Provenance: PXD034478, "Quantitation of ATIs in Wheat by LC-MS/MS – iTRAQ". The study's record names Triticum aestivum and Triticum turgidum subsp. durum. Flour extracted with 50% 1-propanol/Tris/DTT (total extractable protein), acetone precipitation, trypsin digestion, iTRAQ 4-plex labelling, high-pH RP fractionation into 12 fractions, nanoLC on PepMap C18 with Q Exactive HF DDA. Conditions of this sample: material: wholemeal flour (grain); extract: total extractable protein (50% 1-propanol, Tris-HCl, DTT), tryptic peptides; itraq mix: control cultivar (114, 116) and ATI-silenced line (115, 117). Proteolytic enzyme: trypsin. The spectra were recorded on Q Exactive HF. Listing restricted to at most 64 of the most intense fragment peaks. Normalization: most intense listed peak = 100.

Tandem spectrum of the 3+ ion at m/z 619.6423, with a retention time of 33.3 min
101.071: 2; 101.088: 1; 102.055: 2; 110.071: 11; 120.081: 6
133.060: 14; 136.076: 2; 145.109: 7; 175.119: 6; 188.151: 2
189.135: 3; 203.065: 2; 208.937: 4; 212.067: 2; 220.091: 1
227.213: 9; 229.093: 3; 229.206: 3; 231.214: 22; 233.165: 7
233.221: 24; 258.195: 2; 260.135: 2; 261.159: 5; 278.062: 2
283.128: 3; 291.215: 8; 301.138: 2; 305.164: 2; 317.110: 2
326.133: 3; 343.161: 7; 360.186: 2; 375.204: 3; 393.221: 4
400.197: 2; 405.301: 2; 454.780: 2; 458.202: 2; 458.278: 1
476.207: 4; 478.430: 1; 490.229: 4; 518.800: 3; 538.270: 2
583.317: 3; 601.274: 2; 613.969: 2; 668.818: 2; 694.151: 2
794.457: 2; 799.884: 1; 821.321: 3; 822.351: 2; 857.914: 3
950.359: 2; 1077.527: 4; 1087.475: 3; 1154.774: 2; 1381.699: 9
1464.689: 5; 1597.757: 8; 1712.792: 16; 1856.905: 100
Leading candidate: [+144.1021]-DTDSEEELK[+144.1021]EAFR
Confidence: high
Calculated monoisotopic mass: 1855.9043 Da
Matched intensity: 46%
Cleavages seen: 8 of 12
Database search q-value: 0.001
Observed mass: 1855.905 Da
Fragment ions: 102.055 imm E | 120.081 imm F | 145.109 tag ion | 175.119 y1+ | 260.135 b1+ | 305.164 y2-NH3+ | 393.221 y3+ | 458.202 b3-H2O+ | 476.207 b3+ | 518.800 y7++ | 583.317 y8++ | 613.969 parent-NH3+++ | 794.457 y5+ | 821.321 b6+ | 950.359 b7+ | 1381.699 y10+ | 1464.689 b10+ | 1597.757 y12+ | 1856.905 parent+